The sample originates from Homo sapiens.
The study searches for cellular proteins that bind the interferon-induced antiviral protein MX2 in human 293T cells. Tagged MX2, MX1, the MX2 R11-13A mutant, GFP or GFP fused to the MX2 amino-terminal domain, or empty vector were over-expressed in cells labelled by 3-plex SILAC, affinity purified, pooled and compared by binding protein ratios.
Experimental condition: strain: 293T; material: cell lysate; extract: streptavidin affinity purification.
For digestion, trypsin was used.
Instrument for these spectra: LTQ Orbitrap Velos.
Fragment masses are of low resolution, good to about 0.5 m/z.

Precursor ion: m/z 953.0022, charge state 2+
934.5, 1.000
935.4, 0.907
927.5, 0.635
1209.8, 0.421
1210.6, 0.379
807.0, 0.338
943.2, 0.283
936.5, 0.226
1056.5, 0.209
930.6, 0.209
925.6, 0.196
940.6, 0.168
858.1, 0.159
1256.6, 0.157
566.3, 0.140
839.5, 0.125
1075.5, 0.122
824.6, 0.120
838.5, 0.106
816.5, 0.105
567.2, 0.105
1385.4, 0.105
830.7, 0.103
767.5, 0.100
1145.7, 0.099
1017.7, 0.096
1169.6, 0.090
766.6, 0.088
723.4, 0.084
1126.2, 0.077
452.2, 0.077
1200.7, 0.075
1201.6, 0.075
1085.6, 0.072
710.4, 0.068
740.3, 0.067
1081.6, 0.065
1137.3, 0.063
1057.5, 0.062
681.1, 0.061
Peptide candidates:
#1 WSFVESLEPSHVVQVR[Label:13C(6)]: 90%
Molecular formula: C81[13C]6H131N23O25; Error: +0.6 ppm; Matched intensity: 19%; Cleavages seen: 6 of 15; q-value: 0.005; Organism: Homo sapiens; Observed mass: 1903.990 Da; Residues the ladder does not order: W1-S2, F3-E5, S10-R16
Labelled peaks: 927.5 y8, 1056.5 y9, 1256.6 y11, 1075.5 b9, 816.5 y14^2, 830.7 y7, 1169.6 y10, 740.3 b13-18^2